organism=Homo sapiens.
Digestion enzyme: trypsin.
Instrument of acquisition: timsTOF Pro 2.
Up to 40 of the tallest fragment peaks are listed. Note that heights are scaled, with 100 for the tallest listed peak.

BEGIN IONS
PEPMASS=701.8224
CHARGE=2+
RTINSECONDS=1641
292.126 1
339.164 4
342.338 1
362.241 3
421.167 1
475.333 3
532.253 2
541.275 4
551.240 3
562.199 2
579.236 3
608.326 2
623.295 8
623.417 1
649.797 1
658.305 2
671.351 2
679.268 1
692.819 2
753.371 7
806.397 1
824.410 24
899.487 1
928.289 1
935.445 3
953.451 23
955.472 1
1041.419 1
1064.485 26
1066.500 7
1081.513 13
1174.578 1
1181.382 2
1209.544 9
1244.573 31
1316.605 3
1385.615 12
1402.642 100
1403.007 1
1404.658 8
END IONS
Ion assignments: 292.126 (internal-YQ), 362.241 (y3), 421.167 (internal-YQE), 532.253 (y9-H2O 2+), 551.240 (a5), 562.199 (b5-NH3), 579.236 (b5), 649.797 (y11-NH3 2+), 658.305 (y11 2+), 692.819 (prec-H2O 2+), 753.371 (y6), 806.397 (y7-H2O), 824.410 (y7), 935.445 (y8-H2O), 953.451 (y8), 1041.419 (b9), 1064.485 (y9-NH3), 1081.513 (y9), 1244.573 (y10), 1402.642 (prec)
Candidates:
1) SAYQEAM(diox)DISKK - 85%
2) none of these - 15%
Mods: dioxidation on M7 | Elemental formula: C58H95N15O23S | Monoisotopic mass: 1401.6446 Da | Share of listed intensity explained: 78% | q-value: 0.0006 | Species: Homo sapiens | Neutral mass: 1401.630 Da | Residues whose order the peaks leave open: M7-I9, S10-K12